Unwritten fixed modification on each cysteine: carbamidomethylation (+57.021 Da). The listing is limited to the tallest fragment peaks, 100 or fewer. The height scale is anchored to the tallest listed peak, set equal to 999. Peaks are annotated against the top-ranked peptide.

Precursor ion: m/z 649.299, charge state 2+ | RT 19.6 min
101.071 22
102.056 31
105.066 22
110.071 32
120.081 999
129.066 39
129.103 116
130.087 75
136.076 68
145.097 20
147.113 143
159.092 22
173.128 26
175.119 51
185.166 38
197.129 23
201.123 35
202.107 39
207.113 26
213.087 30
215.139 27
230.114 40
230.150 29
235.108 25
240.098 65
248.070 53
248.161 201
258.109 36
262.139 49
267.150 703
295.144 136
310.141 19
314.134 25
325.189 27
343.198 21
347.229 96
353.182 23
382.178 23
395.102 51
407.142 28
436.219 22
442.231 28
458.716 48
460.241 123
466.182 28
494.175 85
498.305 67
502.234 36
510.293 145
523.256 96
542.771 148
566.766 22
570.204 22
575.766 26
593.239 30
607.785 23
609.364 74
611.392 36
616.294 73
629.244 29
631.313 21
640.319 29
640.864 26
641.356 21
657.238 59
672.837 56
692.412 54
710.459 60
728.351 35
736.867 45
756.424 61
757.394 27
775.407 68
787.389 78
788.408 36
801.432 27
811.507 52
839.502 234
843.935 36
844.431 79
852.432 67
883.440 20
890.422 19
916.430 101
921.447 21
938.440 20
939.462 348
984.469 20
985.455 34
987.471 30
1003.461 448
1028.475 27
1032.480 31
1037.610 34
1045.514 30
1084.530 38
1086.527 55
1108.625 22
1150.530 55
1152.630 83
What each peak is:
- imm. F, 120.081
- y(1)-H2O, 129.103
- y(1)-NH3, 130.087
- imm. Y, 136.076
- y(1), 147.113
- VT-CO internal, 173.128
- VT internal, 201.123
- FS-CO internal, 207.113
- y(2)-H2O, 230.150
- FS internal, 235.108
- SC internal, 248.070
- y(2), 248.161
- a(2), 267.150
- b(2), 295.144
- y(3), 347.229
- b(3), 382.178
- CM[Oxidation]V internal, 407.142
- y(7)^2, 458.716
- SCM[Oxidation]V internal, 494.175
- y(8)^2, 502.234
- y(4), 510.293
- y(9)-H2O^2, 566.766
- CM[Oxidation]VY internal, 570.204
- y(9)^2, 575.766
- y(5), 609.364
- y(7)-CH4SO, 852.432
- y(7), 916.430
- y(8)-CH4SO, 939.462
- y(8)-H2O, 985.455
- y(8), 1003.461
- y(9)-CH4SO, 1086.527
- y(9), 1150.530
Sequence: FFSCM[Oxidation]VYVTK
Confidence: confident
Modifications: oxidation on M5; Cleavages seen: 8 of 9; Protein: Uncharacterized protein (VC_1492, Q9KRZ1); Taxon: Vibrio cholerae; Order taken from the database: C4-M5
Likely also present: RLIDIVEPTDK, charge 2, m/z 649.87; its peaks: y(2) 262.139, y(4) 460.241, b(4) 498.305, b(5) 611.392, b(6) 710.459, y(7) 801.432, b(7) 839.502, b(10) 1152.630

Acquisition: Organism: Vibrio cholerae O1 biovar El Tor str. N16961. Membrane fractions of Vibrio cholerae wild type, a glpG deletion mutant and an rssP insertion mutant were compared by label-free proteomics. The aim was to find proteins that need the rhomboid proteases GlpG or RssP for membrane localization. Cells lysed by French Press, membranes pelleted by ultracentrifugation, SDS-PAGE gel cut into 10 bands, in-gel trypsin digestion, nanoLC-MS/MS on Orbitrap Fusion Lumos, data-dependent acquisition. The digesting enzyme was trypsin. Data were collected on Orbitrap Fusion Lumos.